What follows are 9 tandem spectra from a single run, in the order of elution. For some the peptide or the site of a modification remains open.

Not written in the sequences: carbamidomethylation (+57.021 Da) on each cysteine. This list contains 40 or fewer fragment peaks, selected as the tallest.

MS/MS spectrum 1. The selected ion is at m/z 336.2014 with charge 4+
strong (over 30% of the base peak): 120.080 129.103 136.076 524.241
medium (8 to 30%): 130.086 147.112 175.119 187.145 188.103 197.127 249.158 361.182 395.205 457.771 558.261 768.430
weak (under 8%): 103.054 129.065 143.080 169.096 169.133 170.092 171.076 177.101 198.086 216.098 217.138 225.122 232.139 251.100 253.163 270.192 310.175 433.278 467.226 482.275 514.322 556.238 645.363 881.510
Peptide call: VNTLIRPDGTKK
Confidence in the match: 0.90
Theoretical neutral mass: 1340.7776 Da; Bonds covered: 5 of 11
Marked peaks:
y1-18 129.103
y1 147.112
y1-17 130.086
y8^2 457.771
y9^2 514.322
y6 645.363
y4 433.278

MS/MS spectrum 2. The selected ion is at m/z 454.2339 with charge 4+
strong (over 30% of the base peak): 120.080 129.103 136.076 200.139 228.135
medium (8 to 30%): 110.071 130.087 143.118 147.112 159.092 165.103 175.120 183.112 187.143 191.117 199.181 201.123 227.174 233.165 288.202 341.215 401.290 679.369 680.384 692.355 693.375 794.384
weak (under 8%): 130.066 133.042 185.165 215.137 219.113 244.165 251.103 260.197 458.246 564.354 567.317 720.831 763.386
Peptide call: ILFCGVCHTDLHTIK
Confidence in the match: 0.90
Theoretical neutral mass: 1812.9015 Da; Bonds covered: 4 of 14; Source protein: Probable cinnamyl alcohol dehydrogenase 9 (CAD9, P42734)
Marked peaks:
immonium F 120.080
y1-18 129.103
a2 199.181
y1 147.112
immonium H 110.071
y1-17 130.087
b2 227.174
y13^2 794.384
y2 260.197
y12^2 720.831
immonium C(cam) 133.042

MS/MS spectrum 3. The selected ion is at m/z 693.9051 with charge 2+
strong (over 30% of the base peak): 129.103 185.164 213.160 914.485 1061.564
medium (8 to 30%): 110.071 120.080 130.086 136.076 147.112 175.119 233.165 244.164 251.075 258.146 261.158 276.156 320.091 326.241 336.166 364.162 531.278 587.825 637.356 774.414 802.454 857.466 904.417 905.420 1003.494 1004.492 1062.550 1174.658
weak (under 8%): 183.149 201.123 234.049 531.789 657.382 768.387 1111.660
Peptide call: IVIFGPNKLEEK
Confidence in the match: 0.99
Theoretical neutral mass: 1385.7919 Da; Bonds covered: 7 of 11; Source protein: ATPase 1, plasma membrane-type (AHA1, P20649)
Marked peaks:
b2 213.160
a2 185.164
y8 914.485
y9 1061.564
y1-18 129.103
y1 147.112
y10 1174.658
immonium F 120.080
b3 326.241
y7 857.466
y10^2 587.825
y9^2 531.278
internal-IF-28 233.165
y1-17 130.086
y2 276.156
y2-18 258.146
internal-IF 261.158
y11^2 637.356
b10 1111.660

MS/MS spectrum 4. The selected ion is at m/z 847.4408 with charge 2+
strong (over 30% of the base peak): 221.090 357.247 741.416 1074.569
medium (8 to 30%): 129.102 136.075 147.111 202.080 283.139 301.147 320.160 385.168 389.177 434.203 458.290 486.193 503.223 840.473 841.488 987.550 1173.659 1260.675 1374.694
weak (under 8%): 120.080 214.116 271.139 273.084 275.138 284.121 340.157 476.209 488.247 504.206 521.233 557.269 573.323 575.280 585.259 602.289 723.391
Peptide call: YGVNSVSFVPADTPLK
Confidence in the match: 0.99
Theoretical neutral mass: 1692.8723 Da; Bonds covered: 12 of 15
Marked peaks:
y7 741.416
y10 1074.569
y3 357.247
b2 221.090
y4 458.290
y8 840.473
immonium Y 136.075
y9 987.550
y11 1173.659
b3 320.160
b4 434.203
y12 1260.675
internal-VNS-18 283.139
internal-VNS 301.147
internal-PADT 385.168
y1 147.111
internal-NS 202.080
y1-18 129.102
y13 1374.694
b5-18 503.223
internal-GVN 271.139
internal-VN 214.116
b5-17 504.206
b5 521.233
internal-PAD 284.121
b6-18 602.289
y7-18 723.391
y5 573.323
immonium F 120.080

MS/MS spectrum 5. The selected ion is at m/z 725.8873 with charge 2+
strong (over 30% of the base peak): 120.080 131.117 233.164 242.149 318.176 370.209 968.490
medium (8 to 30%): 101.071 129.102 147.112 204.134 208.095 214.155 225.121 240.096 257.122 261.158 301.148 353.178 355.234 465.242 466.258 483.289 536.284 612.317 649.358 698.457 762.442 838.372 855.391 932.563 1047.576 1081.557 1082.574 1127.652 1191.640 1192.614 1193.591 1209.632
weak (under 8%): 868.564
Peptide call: IQQLLQDFFNGK
Confidence in the match: 0.99
Theoretical neutral mass: 1449.7616 Da; Bonds covered: 9 of 11
Marked peaks:
b2 242.149
b3 370.209
immonium F 120.080
y8 968.490
y3 318.176
b2-17 225.121
y10-17 1192.614
y7 855.391
b3-17 353.178
y5 612.317
y10 1209.632
y9 1081.557
y7-17 838.372
y4 465.242
immonium Q 101.071
y2 204.134
b4 483.289
a2 214.155
internal-QQ 257.122
b4-17 466.258
y1-18 129.102
internal-QLL 355.234
y3-17 301.148
y1 147.112

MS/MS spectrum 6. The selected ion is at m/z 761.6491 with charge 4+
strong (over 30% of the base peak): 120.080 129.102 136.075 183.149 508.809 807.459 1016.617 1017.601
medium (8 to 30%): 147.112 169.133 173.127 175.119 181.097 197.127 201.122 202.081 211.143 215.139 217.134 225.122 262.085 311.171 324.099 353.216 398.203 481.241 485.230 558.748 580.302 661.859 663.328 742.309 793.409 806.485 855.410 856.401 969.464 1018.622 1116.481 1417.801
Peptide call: YCPHALINM(ox)ISNPVNSTVPIAAEIFKK
Confidence in the match: 0.90
Theoretical neutral mass: 3042.5671 Da; Bonds covered: 9 of 26
Marked peaks:
y9 1016.617
immonium Y 136.075
y1-18 129.102
y15^2 807.459
immonium F 120.080
y9^2 508.809
internal-PI-28 183.149
b9^2 558.748
y7 806.485
internal-PV-28 169.133
internal-NPV 311.171
b2 324.099
internal-PI 211.143
internal-PV 197.127
y1 147.112
b8 969.464
internal-IS 201.122
b7 855.410
b9 1116.481
internal-IS-28 173.127
y13 1417.801
internal-PIAA 353.216
b8^2 485.230
internal-SN 202.081
internal-SNPV 398.203
internal-NM(ox) 262.085

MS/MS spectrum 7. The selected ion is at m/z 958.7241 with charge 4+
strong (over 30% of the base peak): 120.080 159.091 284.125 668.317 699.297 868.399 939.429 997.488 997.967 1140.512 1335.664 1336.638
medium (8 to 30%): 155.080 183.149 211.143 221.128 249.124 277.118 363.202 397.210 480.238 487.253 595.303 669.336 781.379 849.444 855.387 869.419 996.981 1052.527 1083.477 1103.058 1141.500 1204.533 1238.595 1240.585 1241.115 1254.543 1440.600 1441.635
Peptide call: QPIGTSAQSDKDYKEPPPAPLFEPGELASWSFWR
Confidence in the match: 0.60
Marked peaks:
y11 1335.664
immonium W 159.091
y11^2 668.317
y6 868.399
y7 939.429
immonium F 120.080
b19-17^2 997.488
internal-EPG 284.125
internal-PPPA 363.202
y4 595.303
internal-PLFE 487.253
y8 1052.527
b23-17^2 1240.585
internal-PI 211.143
y5 781.379
internal-PGEL 397.210
internal-PI-28 183.149
internal-PG 155.080
y10 1238.595
b19-18^2 996.981
internal-FE 277.118
b5-17 480.238
Probable second peptide in the scan: TFNEALDTTQTVIWNGPMGVFEM(ox)EK (3+, m/z 958.78): b2 249.124, y5 699.297, y7 855.387, y9 1083.477, y10 1140.512, y11 1254.543

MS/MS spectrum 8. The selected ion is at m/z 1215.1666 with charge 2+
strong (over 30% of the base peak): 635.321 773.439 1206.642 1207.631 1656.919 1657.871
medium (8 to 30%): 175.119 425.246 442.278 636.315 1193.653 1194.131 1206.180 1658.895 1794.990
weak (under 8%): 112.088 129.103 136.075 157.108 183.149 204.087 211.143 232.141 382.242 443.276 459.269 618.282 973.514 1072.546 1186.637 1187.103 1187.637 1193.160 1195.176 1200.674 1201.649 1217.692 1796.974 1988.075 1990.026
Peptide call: RSVYEPLQTGLIAIDSMIPIGR
Confidence in the match: 0.90
Theoretical neutral mass: 2428.3148 Da; Bonds covered: 6 of 21; Source protein: ATP synthase subunit alpha, chloroplastic (atpA, P56757)
Marked peaks:
y7 773.439
precursor-17^2 1206.642
b5 635.321
b15 1656.919
y4 442.278
y1 175.119
y4-17 425.246
y17 1794.990
precursor-18^2 1206.180
y1-18 157.108
internal-PL-28 183.149
b18 1988.075
internal-PL 211.143
immonium Y 136.075
y2 232.141
immonium R-17 112.088
b5-17 618.282
b8 973.514

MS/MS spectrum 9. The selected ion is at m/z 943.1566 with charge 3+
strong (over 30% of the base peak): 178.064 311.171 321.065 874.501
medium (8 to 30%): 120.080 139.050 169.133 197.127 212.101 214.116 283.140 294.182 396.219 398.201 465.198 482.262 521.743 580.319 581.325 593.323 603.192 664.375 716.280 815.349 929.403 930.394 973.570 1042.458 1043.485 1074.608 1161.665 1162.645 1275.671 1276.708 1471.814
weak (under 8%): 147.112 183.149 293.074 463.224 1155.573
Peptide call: CCPNAIVNLISNPVNSTVPIAAEVFK
Confidence in the match: 0.99
Theoretical neutral mass: 2826.4408 Da; Bonds covered: 18 of 25
Marked peaks:
y8 874.501
b2 321.065
internal-NPV 311.171
b6 716.280
y12 1275.671
b7 815.349
y14 1471.814
b8 929.403
y11 1161.665
y11^2 581.325
y9 973.570
b5 603.192
b9 1042.458
immonium F 120.080
y10 1074.608
y3^2 197.127
y6 664.375
internal-VN 214.116
y2 294.182
internal-PNA 283.140
y5 593.323
internal-SNPV 398.201
internal-PN 212.101
internal-PNAI 396.219
y1 147.112
a2 293.074
b10 1155.573

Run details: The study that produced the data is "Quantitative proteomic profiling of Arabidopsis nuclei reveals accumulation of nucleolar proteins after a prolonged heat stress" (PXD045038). Sample source (organism): Arabidopsis thaliana. Sample conditions: strain: Col-0; material: seedling nuclei; time: 15-day-old seedlings; medium: MS medium with 1% sucrose; extract: nuclear protein extract. Proteolysis was carried out with trypsin. MS instrument: Q Exactive Plus.